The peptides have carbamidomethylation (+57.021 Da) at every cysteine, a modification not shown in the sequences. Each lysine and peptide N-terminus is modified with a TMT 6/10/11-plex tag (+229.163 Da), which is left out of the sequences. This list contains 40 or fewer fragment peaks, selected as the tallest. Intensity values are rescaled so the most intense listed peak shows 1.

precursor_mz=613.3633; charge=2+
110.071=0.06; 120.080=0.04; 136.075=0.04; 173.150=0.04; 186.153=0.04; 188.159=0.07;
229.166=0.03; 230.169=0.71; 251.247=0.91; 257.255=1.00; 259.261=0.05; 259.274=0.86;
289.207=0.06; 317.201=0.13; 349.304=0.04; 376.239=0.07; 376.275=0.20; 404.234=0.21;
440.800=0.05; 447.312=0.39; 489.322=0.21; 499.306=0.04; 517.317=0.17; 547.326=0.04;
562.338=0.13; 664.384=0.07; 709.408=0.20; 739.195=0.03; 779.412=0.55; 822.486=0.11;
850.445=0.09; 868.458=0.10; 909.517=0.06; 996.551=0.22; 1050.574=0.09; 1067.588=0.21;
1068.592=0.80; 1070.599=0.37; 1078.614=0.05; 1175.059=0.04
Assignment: SSIFDAK
Probability: 99%
Modified residues: only the fixed ones | Formula: C50[13C]8H94N10[15N]2O16 | Intensity explained: 40% | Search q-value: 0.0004 | Precursor neutral mass: 1224.712 Da
Assigned peaks:
120.080	Imm-F
230.169	tag ion
289.207	a1
317.201	b1
376.239	a2
376.275	y1
404.234	b2
447.312	y2
489.322	a3
499.306	b3-H2O
517.317	b3
562.338	y3
664.384	b4
709.408	y4
779.412	b5
822.486	y5
850.445	b6
909.517	y6

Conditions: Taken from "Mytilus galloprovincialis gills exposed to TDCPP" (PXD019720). Sample origin: Mytilus galloprovincialis. The sample: run type: fraction series; material: gills; mixed conditions: control, solvent control (acetone) and TDCPP 10 µg/L at 7 and 28 days; extract: high pH reversed-phase peptide fraction; fraction: fraction 5. The protease used was trypsin. MS/MS acquired on LTQ Orbitrap Elite.